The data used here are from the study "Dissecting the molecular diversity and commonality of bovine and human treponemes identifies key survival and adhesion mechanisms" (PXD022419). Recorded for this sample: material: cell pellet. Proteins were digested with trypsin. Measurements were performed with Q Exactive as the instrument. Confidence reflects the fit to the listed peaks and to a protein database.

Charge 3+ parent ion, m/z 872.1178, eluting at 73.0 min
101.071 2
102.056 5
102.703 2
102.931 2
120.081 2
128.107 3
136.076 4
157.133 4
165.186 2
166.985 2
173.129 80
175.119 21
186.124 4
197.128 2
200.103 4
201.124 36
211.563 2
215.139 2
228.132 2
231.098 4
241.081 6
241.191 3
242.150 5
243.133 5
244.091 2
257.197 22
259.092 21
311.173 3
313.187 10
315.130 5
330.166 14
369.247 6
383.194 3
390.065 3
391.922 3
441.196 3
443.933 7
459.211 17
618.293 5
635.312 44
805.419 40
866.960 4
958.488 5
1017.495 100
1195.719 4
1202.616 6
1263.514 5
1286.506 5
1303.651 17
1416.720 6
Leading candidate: SIEELQALAENLTGKPDAVPFTDR
How sure: fairly high
Other possibilities: n/a
Mods: none
Elemental formula: C114H184N30O40
Theoretical neutral mass: 2613.3286 Da
Matched intensity: 84%
Order not shown by the fragments: S1-I2, L5-N11, G14-K15, P16-D17, A18-V19, P20-D23
Peak labels:
101.071,imm(Q)
102.056,imm(E)
120.081,imm(F)
173.129,a2
175.119,y1
186.124,int(GK)
197.128,int(VP)
200.103,int(QA)
201.124,b2
215.139,int(LT)
228.132,int(NL)
231.098,int(EE-CO)
241.081,int(EE-H2O)
242.150,int(LQ)
243.133,int(IE)
244.091,int(EN)
259.092,int(EE)
313.187,int(LQA)
315.130,int(AEN)
330.166,b3
383.194,int(PDAV)
441.196,b4-H2O
459.211,b4
618.293,y5-NH3
635.312,y5
805.419,y7
1017.495,y9
1202.616,y11
1303.651,y12
1416.720,y13